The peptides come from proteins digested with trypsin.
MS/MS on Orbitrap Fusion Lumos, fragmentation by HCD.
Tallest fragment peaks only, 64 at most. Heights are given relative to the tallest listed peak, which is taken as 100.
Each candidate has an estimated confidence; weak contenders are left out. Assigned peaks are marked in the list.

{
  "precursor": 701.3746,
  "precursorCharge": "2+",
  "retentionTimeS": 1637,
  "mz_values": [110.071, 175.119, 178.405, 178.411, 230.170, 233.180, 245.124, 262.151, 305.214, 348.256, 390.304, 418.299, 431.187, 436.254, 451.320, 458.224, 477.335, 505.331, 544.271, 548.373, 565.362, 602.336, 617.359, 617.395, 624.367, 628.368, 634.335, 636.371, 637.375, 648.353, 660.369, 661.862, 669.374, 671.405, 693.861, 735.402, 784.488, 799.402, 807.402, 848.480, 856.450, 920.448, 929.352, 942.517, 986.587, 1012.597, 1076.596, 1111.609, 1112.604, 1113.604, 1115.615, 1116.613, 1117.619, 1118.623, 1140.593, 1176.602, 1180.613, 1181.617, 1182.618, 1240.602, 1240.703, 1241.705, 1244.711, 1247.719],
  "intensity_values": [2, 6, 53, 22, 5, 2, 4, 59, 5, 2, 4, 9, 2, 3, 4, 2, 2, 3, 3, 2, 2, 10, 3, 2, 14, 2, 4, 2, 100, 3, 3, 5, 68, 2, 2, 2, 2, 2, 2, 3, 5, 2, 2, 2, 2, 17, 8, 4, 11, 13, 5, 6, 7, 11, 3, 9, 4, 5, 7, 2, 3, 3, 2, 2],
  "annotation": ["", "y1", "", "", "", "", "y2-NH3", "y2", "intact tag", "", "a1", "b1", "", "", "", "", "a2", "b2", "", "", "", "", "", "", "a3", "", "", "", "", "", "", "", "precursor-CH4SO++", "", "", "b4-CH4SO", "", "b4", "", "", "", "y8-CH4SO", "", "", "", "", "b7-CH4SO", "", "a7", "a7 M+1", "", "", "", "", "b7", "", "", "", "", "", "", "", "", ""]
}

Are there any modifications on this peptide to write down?
Yes, specifically a TMTpro tag on the N-terminus, oxidation on M3 and oxidation on M4.

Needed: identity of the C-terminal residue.
Arginine, written R.

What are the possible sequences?
[TMTpro]-LSM[Oxidation]M[Oxidation]LLDSR (99%)

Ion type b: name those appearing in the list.
b1, b2, b4 and b7.